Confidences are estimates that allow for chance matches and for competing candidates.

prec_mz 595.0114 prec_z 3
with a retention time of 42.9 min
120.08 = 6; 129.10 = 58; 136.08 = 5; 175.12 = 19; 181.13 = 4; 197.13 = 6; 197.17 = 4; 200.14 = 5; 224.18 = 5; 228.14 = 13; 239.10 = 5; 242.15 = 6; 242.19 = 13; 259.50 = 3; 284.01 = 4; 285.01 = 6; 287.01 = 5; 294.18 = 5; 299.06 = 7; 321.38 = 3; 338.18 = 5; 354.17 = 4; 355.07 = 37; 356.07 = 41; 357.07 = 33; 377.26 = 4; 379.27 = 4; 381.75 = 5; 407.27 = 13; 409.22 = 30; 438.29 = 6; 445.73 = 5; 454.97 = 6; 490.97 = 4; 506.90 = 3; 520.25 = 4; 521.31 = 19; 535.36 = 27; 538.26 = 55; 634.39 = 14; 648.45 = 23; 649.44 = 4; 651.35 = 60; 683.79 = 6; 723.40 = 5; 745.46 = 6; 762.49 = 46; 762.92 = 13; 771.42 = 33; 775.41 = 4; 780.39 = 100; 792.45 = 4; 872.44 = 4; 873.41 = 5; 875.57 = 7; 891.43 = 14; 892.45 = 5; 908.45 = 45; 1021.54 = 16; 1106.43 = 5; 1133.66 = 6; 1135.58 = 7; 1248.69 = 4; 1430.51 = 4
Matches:
  KLPPVLNLQELEAYR	very high, 99%
Formula: C82H135N21O23; Monoisotopic mass: 1782.0040 Da; Error: +4.7 ppm; Protein's organism: Homo sapiens; Observed mass: 1782.012 Da; Stretches of unproven order: K1-L2, P3-V5
Labelled peaks: y(6) 780.39; y(5) 651.35; y(4) 538.26; b(7) 762.49; y(7) 908.45; y(13) 2+ 771.42; y(3) 409.22; b(5) 535.36; b(6) 648.45; internal PPVLN 521.31; y(1) 175.12; y(8) 1021.54; internal PPVLNL 634.39; internal LPPV 407.27; y(13)-NH3 2+ 762.92; internal LN 228.14; b(2) 242.19; b(8) 875.57; y(9) 1135.58; internal PV 197.13; b(8) 2+ 438.29; internal LQ 242.15; internal PPV 294.18; b(7) 2+ 381.75; internal LN-CO 200.14; b(2)-H2O 224.18; y(2) 338.18; Y immonium 136.08; y(7)-H2O 2+ 445.73; y(4)-H2O 520.25

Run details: This one is from Homo sapiens. The method of fragmentation was HCD.